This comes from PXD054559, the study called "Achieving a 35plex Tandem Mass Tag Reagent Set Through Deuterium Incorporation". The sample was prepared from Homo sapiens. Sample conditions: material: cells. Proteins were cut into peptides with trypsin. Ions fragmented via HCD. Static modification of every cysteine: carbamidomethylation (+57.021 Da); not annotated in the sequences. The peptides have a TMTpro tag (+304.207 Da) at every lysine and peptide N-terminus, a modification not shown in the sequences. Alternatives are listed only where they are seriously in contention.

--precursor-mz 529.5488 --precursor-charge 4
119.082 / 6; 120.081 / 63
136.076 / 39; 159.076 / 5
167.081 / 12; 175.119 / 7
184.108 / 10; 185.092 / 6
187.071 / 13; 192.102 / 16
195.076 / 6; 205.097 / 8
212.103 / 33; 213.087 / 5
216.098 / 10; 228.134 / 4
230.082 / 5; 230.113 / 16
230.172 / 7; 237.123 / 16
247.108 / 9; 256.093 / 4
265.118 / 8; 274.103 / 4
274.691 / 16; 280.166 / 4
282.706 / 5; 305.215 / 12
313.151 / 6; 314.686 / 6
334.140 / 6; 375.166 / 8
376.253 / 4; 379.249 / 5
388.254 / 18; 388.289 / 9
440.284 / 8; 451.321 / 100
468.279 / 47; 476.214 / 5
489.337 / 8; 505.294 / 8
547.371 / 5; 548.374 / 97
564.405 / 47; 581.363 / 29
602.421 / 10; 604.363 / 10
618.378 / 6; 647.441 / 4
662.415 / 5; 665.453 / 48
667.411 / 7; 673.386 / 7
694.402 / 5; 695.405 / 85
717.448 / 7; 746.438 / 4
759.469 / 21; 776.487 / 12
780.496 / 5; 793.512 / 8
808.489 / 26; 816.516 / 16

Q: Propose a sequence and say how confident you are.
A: YLNIFGESQPNPK, 99%

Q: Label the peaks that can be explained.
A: 120.081 imm F; 136.076 imm Y; 159.076 internal-GE-CO; 184.108 internal-PN-CO; 187.071 internal-GE; 205.097 internal-FG; 212.103 internal-PN; 216.098 internal-SQ; 228.134 internal-LN; 256.093 internal-GES-H2O; 274.103 internal-GES; 274.691 y(2)^2; 305.215 tag ion; 313.151 internal-SQP; 334.140 internal-FGE; 440.284 a(1); 451.321 y(1); 468.279 b(1); 548.374 y(2); 581.363 b(2); 662.415 y(3); 667.411 a(3); 695.405 b(3); 759.469 y(4); 780.496 a(4); 808.489 b(4)

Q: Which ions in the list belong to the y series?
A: y1, y2, y3 and y4.

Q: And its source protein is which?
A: Electrogenic aspartate/glutamate antiporter SLC25A13, mitochondrial (SLC25A13, Q9UJS0), residues 44 to 56.

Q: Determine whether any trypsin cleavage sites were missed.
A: None were missed.

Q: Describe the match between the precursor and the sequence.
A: m/z (calc) = 529.5487; error = +0.2 ppm.